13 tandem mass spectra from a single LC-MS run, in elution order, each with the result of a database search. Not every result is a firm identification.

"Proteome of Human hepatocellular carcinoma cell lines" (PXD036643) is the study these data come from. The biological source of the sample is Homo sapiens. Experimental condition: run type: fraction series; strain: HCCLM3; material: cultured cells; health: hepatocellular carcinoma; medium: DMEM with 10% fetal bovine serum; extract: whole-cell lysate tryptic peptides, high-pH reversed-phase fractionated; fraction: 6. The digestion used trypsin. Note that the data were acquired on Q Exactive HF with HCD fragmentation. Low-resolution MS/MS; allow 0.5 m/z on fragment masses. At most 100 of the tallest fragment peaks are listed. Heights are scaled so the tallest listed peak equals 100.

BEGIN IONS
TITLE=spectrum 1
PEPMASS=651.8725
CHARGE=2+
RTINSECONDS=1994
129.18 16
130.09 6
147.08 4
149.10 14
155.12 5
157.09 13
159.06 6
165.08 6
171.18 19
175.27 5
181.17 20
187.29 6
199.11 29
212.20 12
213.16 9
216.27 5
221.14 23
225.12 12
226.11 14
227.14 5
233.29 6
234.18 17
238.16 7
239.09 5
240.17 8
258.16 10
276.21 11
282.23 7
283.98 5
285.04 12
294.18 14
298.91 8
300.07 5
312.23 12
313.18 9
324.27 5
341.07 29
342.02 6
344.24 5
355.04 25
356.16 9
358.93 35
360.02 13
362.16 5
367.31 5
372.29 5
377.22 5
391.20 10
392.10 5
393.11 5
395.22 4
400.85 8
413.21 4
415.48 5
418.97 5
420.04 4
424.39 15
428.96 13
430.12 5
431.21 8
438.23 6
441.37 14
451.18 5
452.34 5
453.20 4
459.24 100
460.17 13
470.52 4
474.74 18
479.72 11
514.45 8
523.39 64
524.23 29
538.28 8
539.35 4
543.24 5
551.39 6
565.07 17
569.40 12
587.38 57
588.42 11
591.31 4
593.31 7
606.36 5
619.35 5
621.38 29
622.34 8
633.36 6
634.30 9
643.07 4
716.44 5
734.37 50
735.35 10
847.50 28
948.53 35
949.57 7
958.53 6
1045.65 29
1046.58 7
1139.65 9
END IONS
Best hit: VGTPTIFKPQSK (confidence 0.99)
What each peak is:
y1: 147.08
y2: 234.18
y3: 362.16
y4: 459.24
y5: 587.38
y6: 734.37
y7: 847.50
y7^2: 424.39
y8: 948.53
y8^2: 474.74
y9: 1045.65
y9^2: 523.39
b2: 157.09
b3: 258.16
b6: 569.40
y3-H2O: 344.24
y6-H2O^2: 358.93
b3-H2O: 240.17
b5-H2O: 438.23
b6-H2O: 551.39
b11-NH3: 1139.65
a2 or y1-H2O: 129.18
y4 iso1: 460.17
y5 iso1: 588.42
y6 iso1: 735.35
y8 iso1: 949.57
y9 iso1: 1046.58

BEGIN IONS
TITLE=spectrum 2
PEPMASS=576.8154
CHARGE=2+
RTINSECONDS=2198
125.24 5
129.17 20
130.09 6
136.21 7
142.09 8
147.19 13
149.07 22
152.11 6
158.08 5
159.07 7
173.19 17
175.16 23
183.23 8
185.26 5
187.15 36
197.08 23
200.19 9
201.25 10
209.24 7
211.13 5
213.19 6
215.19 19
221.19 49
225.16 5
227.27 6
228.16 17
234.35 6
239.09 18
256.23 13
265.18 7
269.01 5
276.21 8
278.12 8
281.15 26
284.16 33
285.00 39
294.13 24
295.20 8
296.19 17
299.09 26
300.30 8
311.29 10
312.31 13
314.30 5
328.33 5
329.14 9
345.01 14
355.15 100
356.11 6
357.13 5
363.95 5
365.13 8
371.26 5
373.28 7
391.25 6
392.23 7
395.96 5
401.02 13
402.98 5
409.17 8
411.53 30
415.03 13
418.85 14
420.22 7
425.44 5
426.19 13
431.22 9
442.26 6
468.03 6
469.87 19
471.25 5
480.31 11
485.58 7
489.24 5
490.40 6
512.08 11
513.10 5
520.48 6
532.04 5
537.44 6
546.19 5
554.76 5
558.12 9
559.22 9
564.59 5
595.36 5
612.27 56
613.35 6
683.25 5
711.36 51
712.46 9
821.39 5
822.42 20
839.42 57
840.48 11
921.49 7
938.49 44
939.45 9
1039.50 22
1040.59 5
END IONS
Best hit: ITVQVWNHR (confidence 0.99)
What each peak is:
y1: 175.16
y2: 312.31
y3: 426.19
y4: 612.27
y5: 711.36
y6: 839.42
y6^2: 420.22
y7: 938.49
y7^2: 469.87
y8: 1039.50
b2: 215.19
b3: 314.30
b4: 442.26
y1-NH3: 158.08
y2-H2O: 294.13
y3-NH3: 409.17
y4-NH3: 595.36
y6-H2O: 821.39
y6-NH3: 822.42
y7-NH3: 921.49
b2-H2O: 197.08
b3-H2O: 296.19
a2: 187.15
Imm-W: 159.07
y4 iso1: 613.35
y5 iso1: 712.46
y6 iso1: 840.48
y7 iso1: 939.45
y8 iso1: 1040.59

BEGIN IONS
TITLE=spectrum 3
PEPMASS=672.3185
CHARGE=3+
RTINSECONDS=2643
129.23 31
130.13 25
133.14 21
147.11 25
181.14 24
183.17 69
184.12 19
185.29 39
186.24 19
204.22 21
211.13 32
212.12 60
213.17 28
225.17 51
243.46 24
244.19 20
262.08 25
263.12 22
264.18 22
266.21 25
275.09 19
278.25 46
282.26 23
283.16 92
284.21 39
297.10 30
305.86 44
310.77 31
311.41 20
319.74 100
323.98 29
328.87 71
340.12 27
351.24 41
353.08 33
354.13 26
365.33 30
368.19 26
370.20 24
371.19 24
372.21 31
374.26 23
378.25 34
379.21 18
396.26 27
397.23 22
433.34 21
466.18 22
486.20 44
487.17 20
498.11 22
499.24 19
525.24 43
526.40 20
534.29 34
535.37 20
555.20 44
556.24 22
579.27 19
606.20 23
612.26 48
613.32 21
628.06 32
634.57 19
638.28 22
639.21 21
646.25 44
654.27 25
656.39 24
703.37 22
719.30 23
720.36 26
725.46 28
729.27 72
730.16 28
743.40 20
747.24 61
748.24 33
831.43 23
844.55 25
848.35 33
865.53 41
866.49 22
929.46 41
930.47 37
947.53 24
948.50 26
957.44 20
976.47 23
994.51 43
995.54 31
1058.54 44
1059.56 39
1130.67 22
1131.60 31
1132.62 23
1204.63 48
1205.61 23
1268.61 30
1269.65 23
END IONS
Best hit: HSFNC(cam)TPIEGM(ox)LSHQLK (confidence 0.99)
What each peak is:
y1: 147.11
y4: 525.24
y5: 612.26
y6: 725.46
y8: 929.46
y8^3: 310.77
y9: 1058.54
y11: 1268.61
b2: 225.17
b3: 372.21
b4: 486.20
b5: 646.25
b6: 747.24
b6^2: 374.26
b8: 957.44
y3-H2O: 370.20
y3-NH3: 371.19
b6-H2O: 729.27
a6: 719.30
y4 iso1: 526.40
y5 iso1: 613.32
b6-H2O iso1: 730.16
b6 iso1: 748.24
y11 iso1: 1269.65

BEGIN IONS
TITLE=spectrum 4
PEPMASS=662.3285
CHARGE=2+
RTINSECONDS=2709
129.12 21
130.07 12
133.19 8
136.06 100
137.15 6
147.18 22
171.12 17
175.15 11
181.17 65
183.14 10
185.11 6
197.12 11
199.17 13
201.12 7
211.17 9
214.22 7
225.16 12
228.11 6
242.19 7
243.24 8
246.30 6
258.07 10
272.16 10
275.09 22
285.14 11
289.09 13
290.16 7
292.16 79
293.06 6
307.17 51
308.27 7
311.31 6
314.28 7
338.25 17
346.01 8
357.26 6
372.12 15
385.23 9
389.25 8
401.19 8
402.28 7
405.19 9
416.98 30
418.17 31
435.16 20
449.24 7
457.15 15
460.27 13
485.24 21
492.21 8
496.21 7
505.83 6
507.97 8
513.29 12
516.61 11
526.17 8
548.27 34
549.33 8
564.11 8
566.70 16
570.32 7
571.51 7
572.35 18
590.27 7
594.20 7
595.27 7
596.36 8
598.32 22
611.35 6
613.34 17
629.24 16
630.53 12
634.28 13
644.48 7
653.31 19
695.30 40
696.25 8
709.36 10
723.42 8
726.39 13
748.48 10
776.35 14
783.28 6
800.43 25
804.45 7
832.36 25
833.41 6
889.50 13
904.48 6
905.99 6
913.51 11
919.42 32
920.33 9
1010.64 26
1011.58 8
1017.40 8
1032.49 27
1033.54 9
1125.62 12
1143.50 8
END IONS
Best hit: YQLSHFLQC(cam)K (confidence 0.99)
What each peak is:
y1: 147.18
y2: 307.17
y3: 435.16
y4: 548.27
y5: 695.30
y6: 832.36
y7: 919.42
y7^2: 460.27
y8: 1032.49
b2: 292.16
b3: 405.19
b4: 492.21
b5: 629.24
b6: 776.35
b7: 889.50
b8: 1017.40
y1-H2O: 129.12
y2-H2O: 289.09
y3-NH3: 418.17
y9-NH3: 1143.50
b2-NH3: 275.09
b5-H2O: 611.35
precursor-H2O^2: 653.31
y4 iso1: 549.33
y5 iso1: 696.25
y6 iso1: 833.41
y7 iso1: 920.33
y8 iso1: 1033.54

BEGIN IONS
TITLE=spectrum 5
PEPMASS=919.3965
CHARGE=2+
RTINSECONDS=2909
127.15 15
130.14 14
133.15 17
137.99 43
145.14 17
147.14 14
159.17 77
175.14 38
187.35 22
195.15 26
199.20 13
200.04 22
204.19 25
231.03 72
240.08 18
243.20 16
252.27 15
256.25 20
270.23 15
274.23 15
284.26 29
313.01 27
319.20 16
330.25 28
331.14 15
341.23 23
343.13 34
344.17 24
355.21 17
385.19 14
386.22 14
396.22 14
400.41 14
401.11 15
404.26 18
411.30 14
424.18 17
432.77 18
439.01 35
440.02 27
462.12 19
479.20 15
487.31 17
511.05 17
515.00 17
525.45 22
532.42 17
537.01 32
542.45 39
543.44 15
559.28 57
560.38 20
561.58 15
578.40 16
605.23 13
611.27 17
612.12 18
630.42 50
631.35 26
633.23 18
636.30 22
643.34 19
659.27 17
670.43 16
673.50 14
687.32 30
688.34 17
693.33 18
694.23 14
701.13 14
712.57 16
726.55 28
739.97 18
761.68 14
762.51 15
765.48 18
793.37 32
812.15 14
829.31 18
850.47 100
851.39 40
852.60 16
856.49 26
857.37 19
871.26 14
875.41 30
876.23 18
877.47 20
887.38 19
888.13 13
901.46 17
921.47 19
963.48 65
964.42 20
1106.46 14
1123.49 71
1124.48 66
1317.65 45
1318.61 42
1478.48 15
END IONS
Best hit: SSWC(cam)GHC(cam)IGYAPTWR (confidence 0.99)
What each peak is:
y3: 462.12
y4: 559.28
y5: 630.42
y6: 793.37
y7: 850.47
y8: 963.48
y9: 1123.49
y11: 1317.65
b7: 875.41
a2: 147.14
a6: 687.32
y1 or b2: 175.14
b3-H2O or y2-H2O: 343.13
Imm-W: 159.17
y4 iso1: 560.38
y5 iso1: 631.35
y7 iso1: 851.39
b7 iso1: 876.23
y8 iso1: 964.42
y11 iso1: 1318.61

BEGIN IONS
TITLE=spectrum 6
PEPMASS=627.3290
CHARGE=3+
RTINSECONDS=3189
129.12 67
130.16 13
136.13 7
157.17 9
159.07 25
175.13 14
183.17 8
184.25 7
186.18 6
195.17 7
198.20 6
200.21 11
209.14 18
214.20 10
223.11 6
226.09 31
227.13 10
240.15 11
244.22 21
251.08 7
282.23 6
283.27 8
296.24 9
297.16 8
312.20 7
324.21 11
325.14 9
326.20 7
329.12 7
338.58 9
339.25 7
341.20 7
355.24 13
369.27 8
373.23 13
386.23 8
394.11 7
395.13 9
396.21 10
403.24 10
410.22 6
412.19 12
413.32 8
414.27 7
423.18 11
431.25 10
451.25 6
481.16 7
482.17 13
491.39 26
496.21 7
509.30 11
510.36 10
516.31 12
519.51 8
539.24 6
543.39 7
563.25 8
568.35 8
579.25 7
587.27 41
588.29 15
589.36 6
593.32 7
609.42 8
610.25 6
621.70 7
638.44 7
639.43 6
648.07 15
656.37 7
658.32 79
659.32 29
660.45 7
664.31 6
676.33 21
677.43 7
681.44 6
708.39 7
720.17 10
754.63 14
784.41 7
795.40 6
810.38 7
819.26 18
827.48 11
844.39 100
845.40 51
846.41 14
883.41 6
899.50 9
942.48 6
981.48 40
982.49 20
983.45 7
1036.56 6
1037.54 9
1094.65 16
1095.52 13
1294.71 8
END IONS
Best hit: DKENVSLLHWAAINNR (confidence 0.99)
What each peak is:
y1: 175.13
y3: 403.24
y4: 516.31
y5: 587.27
y6: 658.32
y7: 844.39
y8: 981.48
y8^2: 491.39
y9: 1094.65
y11: 1294.71
y11^2: 648.07
y13^2: 754.63
y14^2: 819.26
b3: 373.23
b8: 899.50
b9: 1036.56
y1-H2O: 157.17
y3-NH3: 386.23
y7-NH3: 827.48
b2-H2O: 226.09
b3-H2O: 355.24
b5-H2O: 568.35
b6-NH3: 656.37
b2 or b4^2: 244.22
Imm-W: 159.07
y5 iso1: 588.29
y6 iso1: 659.32
y7 iso1: 845.40
y8 iso1: 982.49
y9 iso1: 1095.52

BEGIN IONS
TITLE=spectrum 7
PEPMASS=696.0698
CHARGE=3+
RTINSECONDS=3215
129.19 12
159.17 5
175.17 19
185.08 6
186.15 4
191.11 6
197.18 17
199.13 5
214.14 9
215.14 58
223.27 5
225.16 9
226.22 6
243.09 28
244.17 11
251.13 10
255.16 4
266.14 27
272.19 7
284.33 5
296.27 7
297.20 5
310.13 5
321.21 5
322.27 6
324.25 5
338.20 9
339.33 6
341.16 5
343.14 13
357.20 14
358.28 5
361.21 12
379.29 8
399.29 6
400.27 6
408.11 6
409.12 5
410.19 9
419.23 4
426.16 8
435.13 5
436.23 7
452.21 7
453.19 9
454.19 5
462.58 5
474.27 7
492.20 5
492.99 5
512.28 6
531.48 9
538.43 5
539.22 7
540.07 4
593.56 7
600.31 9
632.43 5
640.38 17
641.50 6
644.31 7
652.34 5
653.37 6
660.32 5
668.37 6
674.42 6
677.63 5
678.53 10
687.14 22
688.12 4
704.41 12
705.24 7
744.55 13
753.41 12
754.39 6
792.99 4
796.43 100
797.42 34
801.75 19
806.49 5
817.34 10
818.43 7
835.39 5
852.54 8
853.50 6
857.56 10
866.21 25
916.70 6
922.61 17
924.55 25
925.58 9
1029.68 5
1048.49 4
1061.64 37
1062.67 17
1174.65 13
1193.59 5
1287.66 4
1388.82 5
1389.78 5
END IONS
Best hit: ELLENVTLIHKPVSLQPR (confidence 0.99)
What each peak is:
y1: 175.17
y2: 272.19
y5: 600.31
y7: 796.43
y8: 924.55
y9: 1061.64
y9^2: 531.48
y10: 1174.65
y11^2: 644.31
y12: 1388.82
y13^2: 744.55
y14^2: 801.75
y15^2: 866.21
y16^2: 922.61
b2: 243.09
y2-NH3: 255.16
b2-H2O: 225.16
b3-H2O: 338.20
a2: 215.14
y7 iso1: 797.42
y8 iso1: 925.58
y9 iso1: 1062.67

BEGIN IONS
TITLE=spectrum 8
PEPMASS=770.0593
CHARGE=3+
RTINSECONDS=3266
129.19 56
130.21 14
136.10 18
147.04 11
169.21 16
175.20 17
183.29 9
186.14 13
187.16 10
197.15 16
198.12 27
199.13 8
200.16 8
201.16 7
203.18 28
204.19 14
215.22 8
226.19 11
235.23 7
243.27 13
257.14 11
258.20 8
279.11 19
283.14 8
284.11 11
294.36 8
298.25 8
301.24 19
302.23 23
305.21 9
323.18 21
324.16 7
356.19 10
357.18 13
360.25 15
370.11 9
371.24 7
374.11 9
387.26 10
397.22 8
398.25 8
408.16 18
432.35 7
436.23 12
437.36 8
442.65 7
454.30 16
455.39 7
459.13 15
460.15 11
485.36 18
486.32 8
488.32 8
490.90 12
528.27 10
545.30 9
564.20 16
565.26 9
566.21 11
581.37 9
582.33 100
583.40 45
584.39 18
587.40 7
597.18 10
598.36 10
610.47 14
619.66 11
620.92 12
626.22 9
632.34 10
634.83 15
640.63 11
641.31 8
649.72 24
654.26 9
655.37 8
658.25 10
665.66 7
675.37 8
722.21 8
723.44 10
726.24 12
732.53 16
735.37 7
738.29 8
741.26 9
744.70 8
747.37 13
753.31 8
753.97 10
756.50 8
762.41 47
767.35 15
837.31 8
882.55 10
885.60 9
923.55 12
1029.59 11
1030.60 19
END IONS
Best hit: M(ox)MEN(deam)GIKPVYVFDGKPPQLK (confidence 0.95)
What each peak is:
y1: 147.04
y4: 485.36
y5: 582.33
y7: 767.35
y8: 882.55
y9: 1029.59
y13^2: 744.70
b2: 279.11
b3: 408.16
b11^2: 640.63
y1-H2O: 129.19
b6-H2O: 675.37
b13-H2O^2: 762.41
y4^2 or y2-NH3: 243.27
Imm-Y: 136.10
y5 iso1: 583.40

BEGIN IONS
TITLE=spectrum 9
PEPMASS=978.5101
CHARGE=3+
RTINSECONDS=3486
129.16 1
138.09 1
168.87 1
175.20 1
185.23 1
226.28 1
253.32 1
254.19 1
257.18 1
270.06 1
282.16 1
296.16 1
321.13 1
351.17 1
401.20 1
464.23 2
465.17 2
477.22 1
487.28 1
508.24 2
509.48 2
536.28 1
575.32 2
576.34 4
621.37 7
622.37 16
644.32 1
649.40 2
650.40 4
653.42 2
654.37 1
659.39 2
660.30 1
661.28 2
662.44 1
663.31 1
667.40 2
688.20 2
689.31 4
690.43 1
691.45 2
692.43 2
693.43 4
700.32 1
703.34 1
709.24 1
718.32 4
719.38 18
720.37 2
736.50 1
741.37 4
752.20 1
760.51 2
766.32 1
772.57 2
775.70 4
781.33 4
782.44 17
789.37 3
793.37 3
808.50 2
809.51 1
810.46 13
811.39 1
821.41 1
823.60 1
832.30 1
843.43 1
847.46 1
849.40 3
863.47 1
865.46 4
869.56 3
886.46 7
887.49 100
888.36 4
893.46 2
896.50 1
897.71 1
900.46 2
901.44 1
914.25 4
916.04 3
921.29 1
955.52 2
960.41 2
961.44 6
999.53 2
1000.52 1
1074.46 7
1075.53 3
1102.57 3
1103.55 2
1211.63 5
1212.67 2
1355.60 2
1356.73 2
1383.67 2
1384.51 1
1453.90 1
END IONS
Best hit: LRPQSAQSSFPPSPGPSPDVQLATLAQR with an M+1 precursor (confidence 0.85); else something else (confidence 0.15)
What each peak is:
y6: 659.39
y8: 900.46
y11: 1211.63
y15^2: 775.70
y18^2: 916.04
b7: 781.33
b9: 955.52
b10: 1102.57
y6 iso1: 660.30
y8 iso1: 901.44
b10 iso1: 1103.55
y11 iso1: 1212.67

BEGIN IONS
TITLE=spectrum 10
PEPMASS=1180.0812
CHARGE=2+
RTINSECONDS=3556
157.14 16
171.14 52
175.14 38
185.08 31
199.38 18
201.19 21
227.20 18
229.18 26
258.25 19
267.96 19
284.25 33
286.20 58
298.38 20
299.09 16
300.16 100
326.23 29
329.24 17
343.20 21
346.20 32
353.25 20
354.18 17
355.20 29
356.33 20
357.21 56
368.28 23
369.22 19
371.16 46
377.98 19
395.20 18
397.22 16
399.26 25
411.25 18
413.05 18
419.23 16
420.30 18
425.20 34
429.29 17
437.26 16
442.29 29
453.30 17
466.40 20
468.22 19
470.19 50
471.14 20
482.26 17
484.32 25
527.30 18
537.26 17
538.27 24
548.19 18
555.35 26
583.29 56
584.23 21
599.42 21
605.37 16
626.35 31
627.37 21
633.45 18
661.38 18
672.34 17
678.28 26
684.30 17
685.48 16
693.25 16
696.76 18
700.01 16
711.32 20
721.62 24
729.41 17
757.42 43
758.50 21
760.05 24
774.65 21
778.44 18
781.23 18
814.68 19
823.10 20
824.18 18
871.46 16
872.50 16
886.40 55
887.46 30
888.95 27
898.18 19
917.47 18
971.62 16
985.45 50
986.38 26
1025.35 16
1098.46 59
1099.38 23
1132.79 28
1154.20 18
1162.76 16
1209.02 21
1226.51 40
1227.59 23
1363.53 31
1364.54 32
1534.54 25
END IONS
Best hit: LGEVALLQGNHQIVEMC(cam)YQR with an M+1 precursor (confidence 0.65); else LGEVALLQ(deam)GNHQIVEMC(cam)YQR (confidence 0.10); else LGEVALLQGN(deam)HQIVEMC(cam)YQR (confidence 0.05); else LGEVALLQGNHQ(deam)IVEMC(cam)YQR (confidence 0.05)
What each peak is, taking the likeliest candidate:
y1: 175.14
y3: 466.40
y4: 626.35
y5: 757.42
y6: 886.40
y7: 985.45
y8: 1098.46
y9: 1226.51
y10: 1363.53
y12: 1534.54
b2: 171.14
b3: 300.16
b4: 399.26
b5: 470.19
b6: 583.29
b11: 1132.79
y1-H2O: 157.14
a4: 371.16
a5: 442.29
a6: 555.35
b5 iso1: 471.14
b6 iso1: 584.23
y5 iso1: 758.50
y6 iso1: 887.46
y7 iso1: 986.38
y8 iso1: 1099.38
y9 iso1: 1227.59
y10 iso1: 1364.54

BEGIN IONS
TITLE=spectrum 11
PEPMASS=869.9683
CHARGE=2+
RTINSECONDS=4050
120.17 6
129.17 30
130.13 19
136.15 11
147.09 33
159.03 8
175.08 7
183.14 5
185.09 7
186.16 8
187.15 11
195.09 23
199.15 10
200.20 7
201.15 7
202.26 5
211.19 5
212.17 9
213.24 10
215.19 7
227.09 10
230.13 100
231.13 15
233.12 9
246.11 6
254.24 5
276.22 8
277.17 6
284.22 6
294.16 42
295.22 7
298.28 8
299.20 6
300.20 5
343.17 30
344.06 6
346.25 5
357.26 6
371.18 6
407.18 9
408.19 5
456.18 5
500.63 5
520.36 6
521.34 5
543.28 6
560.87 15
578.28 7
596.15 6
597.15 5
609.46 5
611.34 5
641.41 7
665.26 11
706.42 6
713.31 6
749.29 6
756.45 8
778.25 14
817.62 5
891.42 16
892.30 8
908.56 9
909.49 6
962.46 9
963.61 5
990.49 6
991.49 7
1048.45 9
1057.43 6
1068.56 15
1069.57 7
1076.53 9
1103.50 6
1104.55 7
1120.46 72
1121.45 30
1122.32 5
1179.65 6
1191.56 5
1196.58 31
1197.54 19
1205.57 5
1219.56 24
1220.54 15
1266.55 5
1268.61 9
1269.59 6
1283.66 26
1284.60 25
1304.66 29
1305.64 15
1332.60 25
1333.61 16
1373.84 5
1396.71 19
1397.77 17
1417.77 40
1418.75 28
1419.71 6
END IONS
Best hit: TQILSPNTQDVLIFK with a sodium ion in place of a proton (+21.982 Da) (unlocalised) (confidence 0.90)
What each peak is:
y1: 147.09
y2: 294.16
y3: 407.18
y4: 520.36
y6: 756.45
y10: 1196.58
y11: 1283.66
y12: 1396.71
b2: 230.13
b3: 343.17
b4: 456.18
b5: 543.28
b10: 1120.46
b11: 1219.56
b12: 1332.60
y1-H2O: 129.17
y2-H2O: 276.22
y10-NH3: 1179.65
y11-NH3: 1266.55
b2-H2O: 212.17
b10-NH3: 1103.50
a11: 1191.56
a12: 1304.66
a13: 1417.77
Imm-F: 120.17
b10 iso1: 1121.45
y10 iso1: 1197.54
b11 iso1: 1220.54
y11 iso1: 1284.60
b12 iso1: 1333.61
y12 iso1: 1397.77

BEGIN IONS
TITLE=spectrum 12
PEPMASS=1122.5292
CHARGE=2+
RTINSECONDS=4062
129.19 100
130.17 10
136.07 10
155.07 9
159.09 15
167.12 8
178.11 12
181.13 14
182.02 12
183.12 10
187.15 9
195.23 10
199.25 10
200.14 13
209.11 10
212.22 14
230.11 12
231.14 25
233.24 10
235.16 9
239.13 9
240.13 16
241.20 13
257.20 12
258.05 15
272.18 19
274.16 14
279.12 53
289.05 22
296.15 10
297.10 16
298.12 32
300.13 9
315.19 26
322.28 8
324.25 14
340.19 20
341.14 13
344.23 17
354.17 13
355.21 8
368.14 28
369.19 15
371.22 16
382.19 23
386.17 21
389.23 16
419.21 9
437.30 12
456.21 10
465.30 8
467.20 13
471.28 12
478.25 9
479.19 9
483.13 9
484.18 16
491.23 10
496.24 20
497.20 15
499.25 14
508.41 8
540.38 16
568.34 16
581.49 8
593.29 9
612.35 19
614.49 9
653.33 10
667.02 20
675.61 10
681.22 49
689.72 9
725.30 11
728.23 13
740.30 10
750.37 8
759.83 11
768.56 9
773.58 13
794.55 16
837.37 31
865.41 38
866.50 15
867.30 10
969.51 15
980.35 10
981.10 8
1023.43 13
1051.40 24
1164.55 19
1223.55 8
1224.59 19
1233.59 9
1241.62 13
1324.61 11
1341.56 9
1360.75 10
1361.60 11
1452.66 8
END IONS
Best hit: QEGAKPTGDLPFHWIC(cam)QPY (confidence 0.99)
What each peak is:
y2: 279.12
y10^2: 681.22
b2: 258.05
b3: 315.19
b4: 386.17
b12: 1241.62
y3-H2O: 389.23
b2-H2O: 240.13
b3-H2O: 297.10
b3-NH3: 298.12
b4-H2O: 368.14
b5-H2O: 496.24
b6-H2O: 593.29
b12-H2O: 1223.55
b12-NH3: 1224.59
b13-NH3: 1361.60
a2: 230.11
y10 or b13-H2O: 1360.75
Imm-Y: 136.07
Imm-W: 159.09

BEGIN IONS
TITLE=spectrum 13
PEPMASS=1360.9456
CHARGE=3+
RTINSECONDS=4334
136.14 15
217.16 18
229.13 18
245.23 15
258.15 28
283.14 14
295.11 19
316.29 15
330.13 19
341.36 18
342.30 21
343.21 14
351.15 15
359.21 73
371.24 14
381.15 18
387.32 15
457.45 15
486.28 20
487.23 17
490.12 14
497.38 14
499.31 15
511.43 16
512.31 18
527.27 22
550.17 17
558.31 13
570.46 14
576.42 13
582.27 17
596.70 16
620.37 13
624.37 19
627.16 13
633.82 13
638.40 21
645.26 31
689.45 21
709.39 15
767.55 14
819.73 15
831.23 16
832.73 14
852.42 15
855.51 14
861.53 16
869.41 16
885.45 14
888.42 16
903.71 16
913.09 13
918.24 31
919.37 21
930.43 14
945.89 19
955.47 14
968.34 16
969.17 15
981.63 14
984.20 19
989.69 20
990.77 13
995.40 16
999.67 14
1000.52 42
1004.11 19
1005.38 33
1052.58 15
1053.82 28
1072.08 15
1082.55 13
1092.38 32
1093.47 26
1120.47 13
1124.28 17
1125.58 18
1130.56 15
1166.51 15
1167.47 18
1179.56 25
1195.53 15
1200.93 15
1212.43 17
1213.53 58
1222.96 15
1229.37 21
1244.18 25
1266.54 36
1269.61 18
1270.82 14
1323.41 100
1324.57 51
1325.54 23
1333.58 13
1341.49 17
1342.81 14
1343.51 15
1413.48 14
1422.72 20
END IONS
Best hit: MYTDIQEPM(ox)LNAAQEQFGGNPFASVGSSSSSGEGTQPSR with an M+2 precursor (confidence 0.75); else MYTDIQEPM(ox)LNAAQEQFGGN(deam)PFASVGSSSSSGEGTQPSR with an M+1 precursor (confidence 0.05); else something else (confidence 0.20)
What each peak is, taking the likeliest candidate:
y3: 359.21
y6: 645.26
y8: 831.23
y9: 918.24
y10: 1005.38
y11: 1092.38
y12: 1179.56
y13: 1266.54
y14: 1323.41
y15: 1422.72
y19^2: 913.09
y25^2: 1229.37
b2: 295.11
b5: 624.37
b9: 1125.58
Imm-Y: 136.14
y9 iso1: 919.37
y11 iso1: 1093.47
y14 iso1: 1324.57